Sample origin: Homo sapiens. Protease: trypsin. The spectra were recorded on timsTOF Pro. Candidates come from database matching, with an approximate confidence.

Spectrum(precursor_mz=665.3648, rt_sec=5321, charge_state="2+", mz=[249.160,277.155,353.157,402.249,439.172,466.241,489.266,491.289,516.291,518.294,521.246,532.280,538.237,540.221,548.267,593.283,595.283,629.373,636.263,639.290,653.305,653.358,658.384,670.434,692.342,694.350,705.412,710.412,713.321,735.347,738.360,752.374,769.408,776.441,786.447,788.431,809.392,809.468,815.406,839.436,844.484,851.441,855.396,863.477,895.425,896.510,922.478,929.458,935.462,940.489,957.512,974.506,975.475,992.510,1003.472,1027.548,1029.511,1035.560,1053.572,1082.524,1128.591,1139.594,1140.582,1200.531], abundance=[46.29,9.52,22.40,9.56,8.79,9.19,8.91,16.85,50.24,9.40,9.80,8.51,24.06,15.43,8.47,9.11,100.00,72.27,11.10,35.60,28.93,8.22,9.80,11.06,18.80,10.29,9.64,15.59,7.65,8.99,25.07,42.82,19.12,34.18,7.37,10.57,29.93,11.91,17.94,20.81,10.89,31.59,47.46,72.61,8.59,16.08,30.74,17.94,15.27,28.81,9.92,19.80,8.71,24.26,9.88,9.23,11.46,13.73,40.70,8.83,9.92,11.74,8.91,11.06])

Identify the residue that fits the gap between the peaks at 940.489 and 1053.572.
A difference of 113.083 is observed; it matches leucine or isoleucine (L/I), residue mass 113.084.

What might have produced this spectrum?
YIITWDHVVAL (very high, 99%)

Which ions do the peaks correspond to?
a2: 249.160
y9: 1053.572
y8-H2O: 922.478
y8: 940.489
y7: 839.436
b7: 929.458
b4: 491.289
y9-H2O: 1035.560
b2: 277.155
y9-H2O++: 518.294
y6: 653.358

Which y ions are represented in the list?
y6, y7, y8 and y9.

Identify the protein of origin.
Contactin-1 (CNTN1, Q12860), residues 921 to 931.